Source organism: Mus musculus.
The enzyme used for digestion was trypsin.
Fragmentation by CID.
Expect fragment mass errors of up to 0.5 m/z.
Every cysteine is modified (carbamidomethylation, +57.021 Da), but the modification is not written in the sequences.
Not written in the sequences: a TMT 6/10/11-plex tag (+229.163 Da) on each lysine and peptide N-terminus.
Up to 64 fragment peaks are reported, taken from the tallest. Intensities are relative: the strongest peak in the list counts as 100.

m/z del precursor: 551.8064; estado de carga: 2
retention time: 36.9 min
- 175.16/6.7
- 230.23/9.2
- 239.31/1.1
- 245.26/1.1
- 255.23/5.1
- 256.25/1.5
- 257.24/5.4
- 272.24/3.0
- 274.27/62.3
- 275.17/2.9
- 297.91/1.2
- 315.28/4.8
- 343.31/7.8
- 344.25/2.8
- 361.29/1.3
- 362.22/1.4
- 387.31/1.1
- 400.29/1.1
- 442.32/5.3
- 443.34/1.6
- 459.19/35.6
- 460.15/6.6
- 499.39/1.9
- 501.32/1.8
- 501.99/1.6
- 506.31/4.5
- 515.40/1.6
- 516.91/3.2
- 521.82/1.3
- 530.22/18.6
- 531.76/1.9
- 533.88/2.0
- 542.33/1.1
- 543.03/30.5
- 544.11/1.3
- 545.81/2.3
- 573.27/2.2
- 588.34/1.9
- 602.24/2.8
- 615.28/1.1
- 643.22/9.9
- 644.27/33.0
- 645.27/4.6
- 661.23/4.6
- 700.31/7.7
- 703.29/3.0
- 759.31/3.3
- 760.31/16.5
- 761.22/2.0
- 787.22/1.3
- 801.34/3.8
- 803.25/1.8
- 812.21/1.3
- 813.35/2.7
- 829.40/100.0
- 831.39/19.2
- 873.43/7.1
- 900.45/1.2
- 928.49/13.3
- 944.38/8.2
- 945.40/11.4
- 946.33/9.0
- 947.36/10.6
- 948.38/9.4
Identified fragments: 175.16 is y1 | 274.27 is y2 | 573.27 is y5 | 644.27 is y6 | 759.31 is y7 | 459.19 is b2 | 530.22 is b3 | 643.22 is b4 | 700.31 is b5 | 829.40 is b6 | 928.49 is b7 | 801.34 is a6 | 543.03 is prec-H2O++ | 645.27 is y6 isotope
Peptide: NDAIGEVR
ID confidence: 99%
Elemental formula: C43[13C]4H80N13[15N]O16
Backbone bonds with an ion: 7 of 7
From protein: Synaptotagmin-5 (Syt5, Q9R0N5)
Protein positions: 204-211
Organism: Mus musculus
Precursor neutral mass: 1101.598 Da